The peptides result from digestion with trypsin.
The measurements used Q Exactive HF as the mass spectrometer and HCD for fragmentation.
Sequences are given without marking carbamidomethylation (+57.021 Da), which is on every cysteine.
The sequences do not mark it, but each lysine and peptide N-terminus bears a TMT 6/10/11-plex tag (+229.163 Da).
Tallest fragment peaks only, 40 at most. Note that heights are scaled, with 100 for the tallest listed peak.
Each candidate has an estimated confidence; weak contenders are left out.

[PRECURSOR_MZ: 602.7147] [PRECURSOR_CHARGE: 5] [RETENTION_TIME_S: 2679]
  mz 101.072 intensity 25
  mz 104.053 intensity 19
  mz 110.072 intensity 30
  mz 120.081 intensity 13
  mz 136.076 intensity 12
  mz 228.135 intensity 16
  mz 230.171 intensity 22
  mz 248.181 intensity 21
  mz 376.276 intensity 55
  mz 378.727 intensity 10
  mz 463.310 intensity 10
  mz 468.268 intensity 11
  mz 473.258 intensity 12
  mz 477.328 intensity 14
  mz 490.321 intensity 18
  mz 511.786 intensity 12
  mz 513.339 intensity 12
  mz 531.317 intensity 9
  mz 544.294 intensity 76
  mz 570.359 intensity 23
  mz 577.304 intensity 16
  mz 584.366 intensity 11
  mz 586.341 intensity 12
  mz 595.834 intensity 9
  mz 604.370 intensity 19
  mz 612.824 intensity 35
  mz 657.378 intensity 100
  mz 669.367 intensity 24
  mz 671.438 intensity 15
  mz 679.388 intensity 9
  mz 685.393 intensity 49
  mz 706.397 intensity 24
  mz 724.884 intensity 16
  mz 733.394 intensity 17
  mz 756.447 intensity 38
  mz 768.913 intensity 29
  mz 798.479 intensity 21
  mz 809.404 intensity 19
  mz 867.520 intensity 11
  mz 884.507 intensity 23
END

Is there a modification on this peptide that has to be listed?
Modified: yes (deamidation on N21).

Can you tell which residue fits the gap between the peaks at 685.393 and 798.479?
Measured gap 113.086 versus residue mass 113.084: a match to leucine or isoleucine (L/I).

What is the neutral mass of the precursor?
From (m/z − 1.00728) × 5 we get 3008.537 Da.

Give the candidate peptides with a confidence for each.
{"ENALVQMADGSQAQLAMSHLN(deam)GHK": "very strong, 99%"}

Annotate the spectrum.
[(101.07, "imm. Q"), (104.05, "imm. M"), (110.07, "imm. H"), (228.14, "int(VQ)"), (230.17, "intact tag"), (376.28, "y_1"), (468.27, "y_6^2"), (473.26, "b_2"), (511.79, "y_7^2"), (513.34, "y_2"), (544.29, "b_3"), (570.36, "y_3"), (577.30, "y_8^2"), (612.82, "y_9^2"), (657.38, "b_4"), (669.37, "y_10^2"), (685.39, "y_4"), (724.88, "y_11-NH3^2"), (733.39, "y_11^2"), (756.45, "b_5"), (768.91, "y_12^2"), (798.48, "y_5"), (884.51, "b_6")]

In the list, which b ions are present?
b2, b3, b4, b5 and b6.

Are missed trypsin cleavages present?
The peptide contains none.

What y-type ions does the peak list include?
y1, y2, y3, y4, y5, y6, y7, y8, y9, y10, y11 and y12.